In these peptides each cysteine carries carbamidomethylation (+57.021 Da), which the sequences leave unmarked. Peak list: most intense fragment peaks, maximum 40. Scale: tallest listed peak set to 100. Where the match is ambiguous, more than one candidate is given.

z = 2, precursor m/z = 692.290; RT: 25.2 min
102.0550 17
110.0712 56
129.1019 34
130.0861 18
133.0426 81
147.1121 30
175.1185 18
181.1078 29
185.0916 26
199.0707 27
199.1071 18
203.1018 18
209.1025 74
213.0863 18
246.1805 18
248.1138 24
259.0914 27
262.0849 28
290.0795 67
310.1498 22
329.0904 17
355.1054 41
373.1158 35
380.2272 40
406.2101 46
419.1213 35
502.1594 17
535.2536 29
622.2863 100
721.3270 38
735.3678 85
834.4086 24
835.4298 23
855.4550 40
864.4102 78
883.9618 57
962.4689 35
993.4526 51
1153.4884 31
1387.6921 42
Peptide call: ETCEELSECVK
Assignment confidence: 0.99
Other possibilities: -
Modified residues: only the fixed ones
Formula: C54H90N14O24S2
Calculated mass: 1382.5694 Da
Bond coverage: 9 of 10
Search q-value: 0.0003
Protein match: Cytochrome b-c1 complex subunit 6, mitochondrial-like (LOC116295505, A0A6P8HS37)
Neutral mass: 1382.565 Da
Assigned peaks: 147.1121 y1, 246.1805 y2, 406.2101 y3, 535.2536 y4, 622.2863 y5, 735.3678 y6, 864.4102 y7, 993.4526 y8, 1153.4884 y9, 129.1019 y1-H2O, 130.0861 y1-NH3, 213.0863 b2-H2O, 373.1158 b3-H2O, 502.1594 b4-H2O, 102.0550 a1, 203.1018 a2, 419.1213 CEE internal, 133.0426 immonium C(cam)

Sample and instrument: The biological source of the sample is Actinia fragacea. Experimental condition: extract: SDT buffer protein extract, trypsin digest. The proteins underwent trypsin digestion. Measurements were performed with Q Exactive HF as the instrument.